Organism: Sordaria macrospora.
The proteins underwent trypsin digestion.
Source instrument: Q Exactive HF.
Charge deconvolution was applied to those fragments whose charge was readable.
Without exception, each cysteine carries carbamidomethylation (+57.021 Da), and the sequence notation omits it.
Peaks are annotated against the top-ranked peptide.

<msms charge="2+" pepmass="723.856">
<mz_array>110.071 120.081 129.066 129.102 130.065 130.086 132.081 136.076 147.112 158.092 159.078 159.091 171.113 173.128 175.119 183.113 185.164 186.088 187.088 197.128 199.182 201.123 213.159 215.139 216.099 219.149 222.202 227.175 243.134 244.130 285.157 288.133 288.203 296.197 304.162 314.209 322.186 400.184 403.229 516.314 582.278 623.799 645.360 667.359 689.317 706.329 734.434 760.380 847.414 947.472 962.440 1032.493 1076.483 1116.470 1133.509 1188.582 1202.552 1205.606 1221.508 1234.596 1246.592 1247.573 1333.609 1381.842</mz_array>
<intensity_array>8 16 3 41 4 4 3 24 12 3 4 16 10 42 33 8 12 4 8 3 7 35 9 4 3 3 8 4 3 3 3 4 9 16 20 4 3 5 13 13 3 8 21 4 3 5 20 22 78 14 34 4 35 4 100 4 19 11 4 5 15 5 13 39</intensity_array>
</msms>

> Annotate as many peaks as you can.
{"y10": 1133.51, "y7": 847.41, "a2": 173.13, "y9": 1076.48, "b2": 201.12, "y8": 962.44, "y1": 175.12, "y6": 760.38, "y5": 645.36, "y2": 304.16, "b3-H2O": 296.20, "y11": 1246.59, "y12": 1333.61, "y4": 516.31, "y3": 403.23, "int LV-CO": 185.16, "int LG": 171.11, "int LV": 213.16, "b2-H2O": 183.11, "y11^2+": 623.80, "int LGND": 400.18, "y10-NH3": 1116.47, "int EL-CO": 215.14, "b3": 314.21, "y1-NH3": 158.09, "b6-H2O": 582.28, "int EL": 243.13, "int LGN": 285.16}

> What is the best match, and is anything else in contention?
LSLGNDSDELVER 99%

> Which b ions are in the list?
b2 and b3.

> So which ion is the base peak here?
Ion: y10. m/z: 1133.509. Corresponds to the last 10 residues (GNDSDELVER), charge 1+.

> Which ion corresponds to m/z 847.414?
The identity of the m/z 847.414 peak is y7: the last 7 residues (SDELVER), charge 1+.

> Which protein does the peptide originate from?
3-hydroxyisobutyrate dehydrogenase protein (SMACR_01559, A0A8S9A3X6), residues 671 to 683.